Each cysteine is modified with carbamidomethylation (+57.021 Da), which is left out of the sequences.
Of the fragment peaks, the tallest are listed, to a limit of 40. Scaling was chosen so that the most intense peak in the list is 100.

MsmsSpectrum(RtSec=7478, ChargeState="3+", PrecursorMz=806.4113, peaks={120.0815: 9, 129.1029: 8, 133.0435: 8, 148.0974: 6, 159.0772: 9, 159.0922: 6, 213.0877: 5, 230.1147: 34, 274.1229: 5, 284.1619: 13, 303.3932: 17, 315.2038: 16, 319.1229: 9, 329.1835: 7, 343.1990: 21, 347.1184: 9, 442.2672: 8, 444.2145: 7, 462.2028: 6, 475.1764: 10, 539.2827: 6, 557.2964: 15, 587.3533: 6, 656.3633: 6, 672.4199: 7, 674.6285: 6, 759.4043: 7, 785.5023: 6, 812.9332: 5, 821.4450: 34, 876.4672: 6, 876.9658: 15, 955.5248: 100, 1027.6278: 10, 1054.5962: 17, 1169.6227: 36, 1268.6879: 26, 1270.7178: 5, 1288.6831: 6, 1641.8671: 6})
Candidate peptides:
1) TSICWQPCNGSVELLQQLRK, 90%
Formula: C103H169N31O32S2
Matched intensity: 26%
Bonds covered: 5 of 19
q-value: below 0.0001
Measured neutral mass: 2416.212 Da
Interpreted peaks: y1-H2O 129.1029, C(cam) immonium 133.0435, W immonium 159.0922, b3-H2O 284.1619, b4 462.2028, int CWQ 475.1764, y5 672.4199, y6 785.5023, y14-NH3^2 812.9332, y14^2 821.4450, y15-H2O^2 876.4672, y15-NH3^2 876.9658, y8 1027.6278, y14 1641.8671
Probably co-isolated: TGAIVDVPVGDELLGR, charge 2, m/z 805.95; its peaks: b2 159.0772, b3 230.1147, b4 343.1990, b5 442.2672, b6 557.2964, y5 587.3533, b7 656.3633, y7 759.4043, y9 955.5248, y10 1054.5962, y11 1169.6227, y12 1268.6879

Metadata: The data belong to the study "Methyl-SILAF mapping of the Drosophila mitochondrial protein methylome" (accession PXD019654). Species: Drosophila melanogaster. Digest: trypsin. The data were collected using HCD fragmentation.